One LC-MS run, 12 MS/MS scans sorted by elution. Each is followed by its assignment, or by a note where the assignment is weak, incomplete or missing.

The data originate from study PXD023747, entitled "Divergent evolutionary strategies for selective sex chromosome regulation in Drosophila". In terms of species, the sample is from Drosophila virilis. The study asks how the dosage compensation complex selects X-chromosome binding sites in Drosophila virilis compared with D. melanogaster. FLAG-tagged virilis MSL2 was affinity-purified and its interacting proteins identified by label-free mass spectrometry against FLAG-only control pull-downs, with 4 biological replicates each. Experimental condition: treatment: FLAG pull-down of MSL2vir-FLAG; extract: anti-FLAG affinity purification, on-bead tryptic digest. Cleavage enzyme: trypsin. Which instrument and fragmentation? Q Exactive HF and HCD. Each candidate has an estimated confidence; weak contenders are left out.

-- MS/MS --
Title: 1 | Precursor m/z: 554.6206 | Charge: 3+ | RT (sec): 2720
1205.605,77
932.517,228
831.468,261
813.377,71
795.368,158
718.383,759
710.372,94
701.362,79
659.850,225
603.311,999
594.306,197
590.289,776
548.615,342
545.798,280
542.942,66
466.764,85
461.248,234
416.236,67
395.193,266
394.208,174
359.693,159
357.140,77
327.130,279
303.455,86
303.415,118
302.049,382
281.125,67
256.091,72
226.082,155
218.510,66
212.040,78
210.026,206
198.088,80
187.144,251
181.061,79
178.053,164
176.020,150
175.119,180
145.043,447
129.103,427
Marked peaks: 175.119 (y(1)+); 461.248 (y(4)+); 590.289 (y(5)+); 718.383 (y(6)+); 359.693 (y(6)++); 831.468 (y(7)+); 416.236 (y(7)++); 932.517 (y(8)+); 466.764 (y(8)++); 545.798 (y(10)++); 1205.605 (y(11)+); 603.311 (y(11)++); 659.850 (y(12)++); 710.372 (y(13)++); 701.362 (y(6)-NH3+); 594.306 (y(11)-H2O++); 226.082 (b(2)-NH3+); 327.130 (b(3)-NH3+); 813.377 (b(8)-H2O+); 548.615 (prec-H2O+++)
Sequence: QNTIDSATIKENTAR (confident, 99%)
Elemental formula: C67H116N22O27; Calculated mass: 1660.8380 Da; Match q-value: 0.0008; Stretches of unproven order: Q1-N2, S6-A7, N12-A14

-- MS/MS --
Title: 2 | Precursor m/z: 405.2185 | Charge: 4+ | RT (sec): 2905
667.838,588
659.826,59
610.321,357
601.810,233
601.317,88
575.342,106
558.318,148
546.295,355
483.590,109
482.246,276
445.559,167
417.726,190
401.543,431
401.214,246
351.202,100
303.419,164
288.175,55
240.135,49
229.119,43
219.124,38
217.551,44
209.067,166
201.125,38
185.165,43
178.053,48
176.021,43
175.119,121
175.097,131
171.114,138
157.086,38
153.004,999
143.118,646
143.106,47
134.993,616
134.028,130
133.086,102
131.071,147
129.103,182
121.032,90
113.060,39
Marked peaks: 175.119 (y(1)+); 575.342 (y(4)+); 288.175 (y(4)++); 417.726 (y(6)++); 482.246 (y(7)++); 546.295 (y(8)++); 610.321 (y(9)++); 667.838 (y(10)++); 445.559 (y(10)+++); 171.114 (b(2)+); 558.318 (y(4)-NH3+); 601.317 (y(9)-H2O++); 601.810 (y(9)-NH3++); 143.118 (a(2)+); 201.125 (internal ID-CO); 229.119 (internal ID)
Sequence: AVIDQKEC(+57.02)VPFRR (confident, 99%)
Elemental formula: C70H116N22O20S; Calculated mass: 1616.8457 Da; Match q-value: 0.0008; Stretches of unproven order: A1-V2, C8-V9, P10-R12

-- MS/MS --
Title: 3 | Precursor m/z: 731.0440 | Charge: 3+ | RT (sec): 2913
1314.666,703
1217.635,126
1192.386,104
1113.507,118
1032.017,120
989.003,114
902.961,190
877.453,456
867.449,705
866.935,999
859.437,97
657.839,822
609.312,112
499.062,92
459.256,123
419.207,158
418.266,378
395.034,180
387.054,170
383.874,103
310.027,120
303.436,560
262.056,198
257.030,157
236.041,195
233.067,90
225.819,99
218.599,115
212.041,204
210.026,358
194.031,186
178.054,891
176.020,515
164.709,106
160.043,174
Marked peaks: 418.266 (y(4)+); 1217.635 (y(11)+); 609.312 (y(11)++); 1314.666 (y(12)+); 657.839 (y(12)++); 866.935 (y(16)++); 1032.017 (y(20)++); 459.256 (b(5)+); 877.453 (b(9)+); 859.437 (b(9)-H2O+)
Sequence: KSTAAPPSHPPTQQMVDASIK (fairly confident, 90%)
Elemental formula: C94H155N27O31S; Calculated mass: 2190.1103 Da; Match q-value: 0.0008; Stretches of unproven order: S2-A5, P6-H9, P11-D17, A18-K21

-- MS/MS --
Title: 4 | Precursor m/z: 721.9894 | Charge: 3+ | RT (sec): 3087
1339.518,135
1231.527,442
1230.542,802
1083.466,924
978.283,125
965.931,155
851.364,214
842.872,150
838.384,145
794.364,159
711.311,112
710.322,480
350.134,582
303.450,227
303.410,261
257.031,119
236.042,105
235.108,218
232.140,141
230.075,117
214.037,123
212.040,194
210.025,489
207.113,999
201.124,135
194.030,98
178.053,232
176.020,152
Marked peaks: 232.140 (y(2)+); 710.322 (y(6)+); 838.384 (y(7)+); 1083.466 (y(10)+); 1230.542 (y(11)+); 851.364 (y(15)++); 235.108 (b(2)+); 350.134 (b(3)+); 842.872 (y(15)-NH3++); 207.113 (a(2)+)
Sequence: YADIDNNKFGGMQSNNYGR (fairly confident, 90%)
Elemental formula: C91H134N28O32S; Calculated mass: 2162.9440 Da; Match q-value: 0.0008; Stretches of unproven order: Y1-A2, D5-K8, G10-M12, S14-Y17, G18-R19

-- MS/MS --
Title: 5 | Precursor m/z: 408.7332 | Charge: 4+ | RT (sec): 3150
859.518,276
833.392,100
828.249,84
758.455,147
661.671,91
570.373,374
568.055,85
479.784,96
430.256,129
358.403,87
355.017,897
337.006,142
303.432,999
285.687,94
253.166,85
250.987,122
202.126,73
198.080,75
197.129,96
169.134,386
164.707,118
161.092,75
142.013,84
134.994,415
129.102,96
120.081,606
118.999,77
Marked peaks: 570.373 (y(5)+); 285.687 (y(5)++); 758.455 (y(7)+); 430.256 (y(8)++); 479.784 (y(9)++); 120.081 (immonium F)
Sequence: ATVSAFPVTSTPVKAR (fairly confident, 90%)
Elemental formula: C73H122N20O22; Calculated mass: 1630.9043 Da; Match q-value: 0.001; Stretches of unproven order: A1-P7, S10-T11, P12-R16

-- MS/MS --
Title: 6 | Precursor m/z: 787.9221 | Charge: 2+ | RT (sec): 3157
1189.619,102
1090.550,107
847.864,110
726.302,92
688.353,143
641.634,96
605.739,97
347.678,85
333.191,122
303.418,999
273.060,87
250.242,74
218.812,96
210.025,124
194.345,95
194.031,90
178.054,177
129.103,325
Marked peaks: 333.191 (y(2)+); 1090.550 (y(9)+); 1189.619 (y(10)+); 688.353 (y(11)++); 129.103 (y(1)-H2O+)
Sequence: KAWVDSDLKAQWK (fairly confident, 90%)
Elemental formula: C73H111N19O20; Calculated mass: 1573.8253 Da; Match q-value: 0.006; Stretches of unproven order: K1-A2, D5-Q11, W12-K13

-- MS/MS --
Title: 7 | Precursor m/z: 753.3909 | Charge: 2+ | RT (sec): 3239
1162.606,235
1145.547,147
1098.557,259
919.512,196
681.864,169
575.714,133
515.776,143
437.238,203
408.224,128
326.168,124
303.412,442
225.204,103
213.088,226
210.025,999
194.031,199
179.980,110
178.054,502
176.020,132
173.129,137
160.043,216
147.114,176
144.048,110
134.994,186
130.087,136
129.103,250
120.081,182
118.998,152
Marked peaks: 147.114 (y(1)+); 408.224 (y(3)+); 919.512 (y(7)+); 1162.606 (y(9)+); 681.864 (y(11)++); 1098.557 (b(9)+); 129.103 (y(1)-H2O+); 130.087 (y(1)-NH3+); 515.776 (y(8)-NH3++); 213.088 (b(2)-H2O+); 326.168 (b(3)-H2O+); 120.081 (immonium F)
Sequence: (+42.01)-TSLDQNRLQNFK (fairly confident, 90%)
Elemental formula: C64H104N20O22; Calculated mass: 1504.7634 Da; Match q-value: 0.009; Stretches of unproven order: S2-L3, D4-Q5, N6-Q9, N10-F11

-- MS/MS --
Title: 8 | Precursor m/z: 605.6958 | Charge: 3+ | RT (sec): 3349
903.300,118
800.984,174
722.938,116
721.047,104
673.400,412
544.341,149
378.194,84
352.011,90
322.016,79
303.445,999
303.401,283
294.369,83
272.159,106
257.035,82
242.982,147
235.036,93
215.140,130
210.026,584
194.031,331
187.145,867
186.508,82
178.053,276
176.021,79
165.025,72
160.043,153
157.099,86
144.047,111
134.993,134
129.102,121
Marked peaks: 673.400 (y(13)++); 722.938 (y(14)++); 800.984 (y(16)++); 215.140 (b(2)+); 272.159 (b(3)+); 129.102 (y(1)-H2O+); 187.145 (a(2)+)
Sequence: TLGVVPAADKKGFTAVLK (tentative, 60%)

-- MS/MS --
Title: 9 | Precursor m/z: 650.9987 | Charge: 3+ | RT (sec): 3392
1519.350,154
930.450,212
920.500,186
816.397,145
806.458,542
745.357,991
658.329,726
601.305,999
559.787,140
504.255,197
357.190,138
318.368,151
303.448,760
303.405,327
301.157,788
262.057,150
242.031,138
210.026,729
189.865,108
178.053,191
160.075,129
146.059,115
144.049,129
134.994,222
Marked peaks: 504.255 (y(5)+); 601.305 (y(6)+); 301.157 (y(6)++); 658.329 (y(7)+); 745.357 (y(8)+); 816.397 (y(9)+); 930.450 (y(11)+); 806.458 (b(7)+); 920.500 (b(8)+); 559.787 (b(11)-NH3++)
Sequence: KGFVNIFNTGGASGPGSGQR (fairly confident, 90%)
Elemental formula: C84H131N27O27; Calculated mass: 1949.9708 Da; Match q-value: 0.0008; Stretches of unproven order: K1-F7, G16-R20

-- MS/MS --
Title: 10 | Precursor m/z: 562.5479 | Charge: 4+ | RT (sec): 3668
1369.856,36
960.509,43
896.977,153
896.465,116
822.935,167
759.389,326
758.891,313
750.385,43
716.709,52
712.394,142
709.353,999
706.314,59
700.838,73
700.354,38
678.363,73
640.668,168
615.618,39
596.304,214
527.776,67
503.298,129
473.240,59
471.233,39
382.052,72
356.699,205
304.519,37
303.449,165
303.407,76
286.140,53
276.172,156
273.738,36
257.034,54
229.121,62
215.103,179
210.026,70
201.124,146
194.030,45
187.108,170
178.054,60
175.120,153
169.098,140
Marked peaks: 175.120 (y(1)+); 712.394 (y(5)+); 356.699 (y(5)++); 471.233 (y(7)++); 527.776 (y(8)++); 596.304 (y(9)++); 709.353 (y(11)++); 473.240 (y(11)+++); 758.891 (y(12)++); 822.935 (y(13)++); 896.465 (y(14)++); 960.509 (y(16)++); 640.668 (y(16)+++); 678.363 (y(17)+++); 716.709 (y(18)+++); 215.103 (b(2)+); 700.354 (y(11)-H2O++); 700.838 (y(11)-NH3++); 750.385 (y(12)-NH3++); 759.389 (b(14)-H2O++); 187.108 (a(2)+); 201.124 (internal DL-CO); 229.121 (internal DL); 276.172 (internal FK); 286.140 (internal DLG); 706.314 (internal PEHLND)
Sequence: VDLGAFKVPEHLNDAYFRR (confident, 99%)
Elemental formula: C103H155N29O28; Calculated mass: 2246.1596 Da; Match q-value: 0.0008; Stretches of unproven order: G4-A5, P9-E10, N13-D14, A15-R18

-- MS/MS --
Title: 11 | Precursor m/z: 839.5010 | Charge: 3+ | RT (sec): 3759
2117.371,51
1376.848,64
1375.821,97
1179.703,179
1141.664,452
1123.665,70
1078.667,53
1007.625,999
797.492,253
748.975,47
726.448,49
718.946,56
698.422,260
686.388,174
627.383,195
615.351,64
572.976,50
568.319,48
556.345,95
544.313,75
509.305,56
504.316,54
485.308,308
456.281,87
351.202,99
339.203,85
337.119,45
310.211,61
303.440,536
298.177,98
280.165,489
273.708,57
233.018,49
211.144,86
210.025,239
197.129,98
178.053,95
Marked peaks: 485.308 (y(5)+); 556.345 (y(6)+); 627.383 (y(7)+); 698.422 (y(8)+); 797.492 (y(9)+); 1007.625 (y(11)+); 504.316 (y(11)++); 1078.667 (y(12)+); 1179.703 (y(13)+); 1375.821 (y(15)+); 456.281 (b(5)+); 726.448 (b(8)+); 1141.664 (b(13)+); 339.203 (b(4)-H2O+); 509.305 (b(6)-H2O+); 1123.665 (b(13)-H2O+); 197.129 (internal PV); 211.144 (internal PL); 280.165 (internal PVT-H2O); 298.177 (internal PVT); 310.211 (internal PLV)
Sequence: AATLVAKATTAAAPVTAPLVAAAPVAAK (fairly confident, 90%)
Elemental formula: C114H198N30O33; Calculated mass: 2515.4738 Da; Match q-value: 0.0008; Stretches of unproven order: A1-V5, A6-A8, T9-A13, P14-V15, P18-L19, P24-K28

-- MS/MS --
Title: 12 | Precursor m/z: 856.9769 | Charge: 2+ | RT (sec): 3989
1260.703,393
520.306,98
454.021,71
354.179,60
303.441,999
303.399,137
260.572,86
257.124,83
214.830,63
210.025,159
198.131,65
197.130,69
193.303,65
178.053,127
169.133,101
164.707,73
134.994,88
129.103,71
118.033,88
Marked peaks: 520.306 (y(4)+); 1260.703 (y(11)+); 257.124 (b(3)+); 354.179 (b(4)+); 129.103 (y(1)-H2O+)
Sequence: AANPVPLGTIMQPYLK (fairly confident, 90%)
Elemental formula: C79H129N19O21S; Calculated mass: 1711.9331 Da; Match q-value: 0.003; Stretches of unproven order: A1-N3, P6-Q12, P13-K16